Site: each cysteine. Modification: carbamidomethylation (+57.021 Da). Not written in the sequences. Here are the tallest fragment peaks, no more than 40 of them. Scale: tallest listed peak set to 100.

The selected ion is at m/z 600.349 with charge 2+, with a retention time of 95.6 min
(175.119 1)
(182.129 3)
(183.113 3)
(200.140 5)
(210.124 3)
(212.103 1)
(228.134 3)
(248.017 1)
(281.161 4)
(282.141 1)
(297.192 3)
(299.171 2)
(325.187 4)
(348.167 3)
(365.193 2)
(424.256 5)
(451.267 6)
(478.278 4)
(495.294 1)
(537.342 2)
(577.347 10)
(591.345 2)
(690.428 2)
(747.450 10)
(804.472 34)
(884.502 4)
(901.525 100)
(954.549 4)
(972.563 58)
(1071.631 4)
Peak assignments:
m/z 901.525: y8
m/z 972.563: y9
m/z 804.472: y7
m/z 577.347: y4
m/z 747.450: y6
m/z 451.267: y8(2+)
m/z 200.140: a2
m/z 424.256: internal PGGIV
m/z 884.502: y8-17
m/z 478.278: y3
m/z 1071.631: y10
m/z 325.187: internal VAPG
m/z 281.161: b3-18
m/z 228.134: b2
m/z 210.124: b2-18
m/z 348.167: y2-17
m/z 690.428: y5
m/z 591.345: precursor-18(2+)
m/z 299.171: b3
m/z 537.342: internal PGGIVI
m/z 365.193: y2
m/z 212.103: internal PGG
m/z 175.119: y1
m/z 282.141: b3-17
Peptide call: QVAPGGIVIW[+3.9949]R
How sure: 90%
Modified residues: oxidation to kynurenine on W10
Monoisotopic mass: 1198.6822 Da
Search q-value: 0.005
From protein: Betaine lipid synthase (BTA1, Q6DN05)
Position in protein: 605-615
Taxon: Chlamydomonas reinhardtii
Precursor neutral mass: 1198.683 Da

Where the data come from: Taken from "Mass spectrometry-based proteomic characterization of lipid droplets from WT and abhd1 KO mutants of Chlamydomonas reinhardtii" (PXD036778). Sampled organism(s): Chlamydomonas reinhardtii. Recorded for this sample: material: isolated lipid droplets; treatment: nitrogen starvation; genotype: abhd1-2 knockout. Enzymatic digestion was performed using trypsin. Which instrument? Q Exactive HF.